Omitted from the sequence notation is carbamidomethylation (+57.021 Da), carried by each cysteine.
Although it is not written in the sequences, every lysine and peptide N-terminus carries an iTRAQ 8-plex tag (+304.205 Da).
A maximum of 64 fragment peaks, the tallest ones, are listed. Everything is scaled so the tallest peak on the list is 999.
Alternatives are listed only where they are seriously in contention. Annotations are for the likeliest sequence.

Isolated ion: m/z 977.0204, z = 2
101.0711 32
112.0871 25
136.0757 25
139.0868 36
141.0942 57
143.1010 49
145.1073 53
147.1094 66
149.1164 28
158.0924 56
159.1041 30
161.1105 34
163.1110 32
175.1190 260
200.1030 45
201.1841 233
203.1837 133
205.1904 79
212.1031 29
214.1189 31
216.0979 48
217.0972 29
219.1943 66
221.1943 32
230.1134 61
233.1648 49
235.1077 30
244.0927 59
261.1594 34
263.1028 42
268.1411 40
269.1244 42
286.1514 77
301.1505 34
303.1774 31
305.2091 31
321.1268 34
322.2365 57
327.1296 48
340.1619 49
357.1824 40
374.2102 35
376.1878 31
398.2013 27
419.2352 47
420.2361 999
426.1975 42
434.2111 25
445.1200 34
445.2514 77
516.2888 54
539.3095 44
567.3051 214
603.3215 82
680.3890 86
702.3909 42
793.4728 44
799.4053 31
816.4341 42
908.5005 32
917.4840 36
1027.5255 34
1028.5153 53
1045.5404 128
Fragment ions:
y1: 175.12
y2: 303.18
y3: 374.21
y4: 445.25
y5: 516.29
y6: 603.32
y7: 702.39
y8: 816.43
y9: 917.48
y10: 1045.54
b1: 420.24
b2: 567.31
b3: 680.39
b4: 793.47
b5: 908.50
y1-17: 158.09
y2-17: 286.15
y3-17: 357.18
y8-17: 799.41
y10-18: 1027.53
y10-17: 1028.52
a2: 539.31
internal-AQ: 200.10
internal-QT-18: 212.10
internal-NV: 214.12
internal-TN: 216.10
internal-QT: 230.11
internal-FI-28: 233.16
internal-DQ: 244.09
internal-FI: 261.16
internal-NVS: 301.15
Q immonium: 101.07
R-17 immonium: 112.09
whole tag: 305.21
Candidates, best first:
1. N(+0.98)FILDQTNVSAAAQR, probability 0.99
Modified residues: deamidation on N1; Calculated mass: 1952.0270 Da; Error: -0.4 ppm; Intensity explained: 66%; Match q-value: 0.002; From protein: Heterogeneous nuclear ribonucleoprotein U (Hnrnpu, Q6IMY8); Residues: 550-564; Measured neutral mass: 1952.026 Da; Order not fixed by the main ion series: none

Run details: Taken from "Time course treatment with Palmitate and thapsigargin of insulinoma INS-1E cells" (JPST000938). Organism(s): Rattus rattus. Sample conditions: material: INS-1E insulinoma cells; strain: INS-1E. Digestion was done with trypsin. MS/MS on LTQ Orbitrap Velos, fragmentation by HCD.